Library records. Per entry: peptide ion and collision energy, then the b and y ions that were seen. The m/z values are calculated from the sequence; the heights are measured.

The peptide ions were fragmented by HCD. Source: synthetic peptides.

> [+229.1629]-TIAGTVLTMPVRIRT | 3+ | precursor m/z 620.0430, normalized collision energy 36
#1 picco 331.218 int. 333 <b1>
#2 picco 371.240 int. 166 <y6++>
#3 picco 444.302 int. 166 <b2>
#4 picco 572.361 int. 500 <b4>
#5 picco 673.408 int. 999 <b5>
#6 picco 707.914 int. 166 <y13++>
#7 picco 741.473 int. 166 <y6>
#8 picco 764.456 int. 166 <y14++>
#9 picco 772.477 int. 833 <b6>

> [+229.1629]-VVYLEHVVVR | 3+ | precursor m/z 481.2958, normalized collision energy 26
#1 picco 175.119 int. 290 <y1>
#2 picco 274.187 int. 70 <y2>
#3 picco 305.195 int. 999 <y5++>
#4 picco 369.716 int. 100 <y6++>
#5 picco 373.256 int. 619 <y3>
#6 picco 426.259 int. 50 <y7++>
#7 picco 428.307 int. 210 <b2>
#8 picco 472.324 int. 639 <y4>
#9 picco 485.782 int. 909 <b6++>
#10 picco 535.316 int. 290 <b7++>
#11 picco 584.850 int. 100 <b8++>
#12 picco 591.370 int. 569 <b3>
#13 picco 609.383 int. 500 <y5>
#14 picco 704.454 int. 320 <b4>
#15 picco 738.426 int. 240 <y6>
#16 picco 833.497 int. 929 <b5>

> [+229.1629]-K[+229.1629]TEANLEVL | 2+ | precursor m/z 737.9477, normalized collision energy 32
#1 picco 132.102 int. 20 <y1>
#2 picco 231.170 int. 40 <y2>
#3 picco 444.781 int. 40 <b4++>
#4 picco 501.803 int. 350 <b5++>
#5 picco 558.345 int. 290 <b6++>
#6 picco 587.428 int. 20 <b1>
#7 picco 622.866 int. 999 <b7++>
#8 picco 672.400 int. 220 <b8++>
#9 picco 1002.598 int. 30 <b5>
#10 picco 1115.682 int. 10 <b6>
#11 picco 1244.725 int. 20 <b7>

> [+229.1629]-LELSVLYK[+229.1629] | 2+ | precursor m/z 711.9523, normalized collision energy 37
#1 picco 343.254 int. 519 <b1>
#2 picco 376.276 int. 649 <y1>
#3 picco 472.297 int. 999 <b2>
#4 picco 539.339 int. 749 <y2>
#5 picco 585.381 int. 480 <b3>
#6 picco 652.423 int. 699 <y3>
#7 picco 672.413 int. 739 <b4>
#8 picco 751.492 int. 310 <y4>
#9 picco 771.481 int. 659 <b5>
#10 picco 838.524 int. 599 <y5>
#11 picco 884.565 int. 699 <b6>
#12 picco 951.608 int. 410 <y6>
#13 picco 1047.629 int. 250 <b7>
#14 picco 1080.650 int. 430 <y7>

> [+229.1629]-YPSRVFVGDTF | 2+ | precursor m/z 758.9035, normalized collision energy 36
#1 picco 166.086 int. 80 <y1>
#2 picco 267.134 int. 80 <y2>
#3 picco 393.234 int. 420 <b1>
#4 picco 416.748 int. 20 <b5++>
#5 picco 490.286 int. 80 <b2>
#6 picco 539.816 int. 60 <b7++>
#7 picco 568.327 int. 50 <b8++>
#8 picco 577.318 int. 110 <b3>
#9 picco 625.840 int. 999 <b9++>
#10 picco 676.364 int. 80 <b10++>
#11 picco 979.556 int. 50 <b6>
#12 picco 1027.521 int. 30 <y9>
#13 picco 1124.573 int. 619 <y10>
#14 picco 1135.646 int. 20 <b8>
#15 picco 1250.673 int. 90 <b9>

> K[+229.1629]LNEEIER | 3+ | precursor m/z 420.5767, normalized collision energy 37
#1 picco 175.119 int. 809 <y1>
#2 picco 209.126 int. 30 <y3++>
#3 picco 236.178 int. 30 <b2++>
#4 picco 293.200 int. 90 <b3++>
#5 picco 304.162 int. 579 <y2>
#6 picco 357.721 int. 80 <b4++>
#7 picco 417.246 int. 999 <y3>
#8 picco 422.242 int. 100 <b5++>
#9 picco 471.349 int. 559 <b2>
#10 picco 546.288 int. 699 <y4>
#11 picco 585.392 int. 150 <b3>
#12 picco 675.331 int. 420 <y5>
#13 picco 714.435 int. 50 <b4>
#14 picco 789.374 int. 110 <y6>
#15 picco 843.477 int. 50 <b5>
#16 picco 902.458 int. 70 <y7>

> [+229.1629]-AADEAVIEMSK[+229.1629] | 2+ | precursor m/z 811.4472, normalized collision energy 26
#1 picco 301.207 int. 320 <b1>
#2 picco 372.244 int. 220 <b2>
#3 picco 376.276 int. 549 <y1>
#4 picco 463.308 int. 270 <y2>
#5 picco 487.271 int. 999 <b3>
#6 picco 594.348 int. 430 <y3>
#7 picco 616.314 int. 330 <b4>
#8 picco 687.351 int. 480 <b5>
#9 picco 723.391 int. 490 <y4>
#10 picco 786.419 int. 709 <b6>
#11 picco 836.475 int. 559 <y5>
#12 picco 899.504 int. 450 <b7>
#13 picco 935.543 int. 320 <y6>
#14 picco 1006.580 int. 340 <y7>
#15 picco 1028.546 int. 490 <b8>
#16 picco 1135.623 int. 749 <y8>
#17 picco 1159.587 int. 130 <b9>
#18 picco 1246.619 int. 130 <b10>
#19 picco 1250.650 int. 170 <y9>
#20 picco 1321.687 int. 290 <y10>

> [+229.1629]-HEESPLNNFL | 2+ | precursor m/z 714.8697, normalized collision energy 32
#1 picco 132.102 int. 20 <y1>
#2 picco 279.170 int. 230 <y2>
#3 picco 367.229 int. 160 <b1>
#4 picco 393.213 int. 30 <y3>
#5 picco 405.203 int. 360 <b5++>
#6 picco 461.745 int. 350 <b6++>
#7 picco 496.272 int. 210 <b2>
#8 picco 507.256 int. 10 <y4>
#9 picco 518.767 int. 819 <b7++>
#10 picco 575.788 int. 739 <b8++>
#11 picco 625.314 int. 410 <b3>
#12 picco 649.322 int. 280 <b9++>
#13 picco 712.346 int. 999 <b4>
#14 picco 717.393 int. 50 <y6>
#15 picco 809.399 int. 30 <b5>
#16 picco 922.483 int. 430 <b6>
#17 picco 1036.526 int. 230 <b7>
#18 picco 1150.569 int. 160 <b8>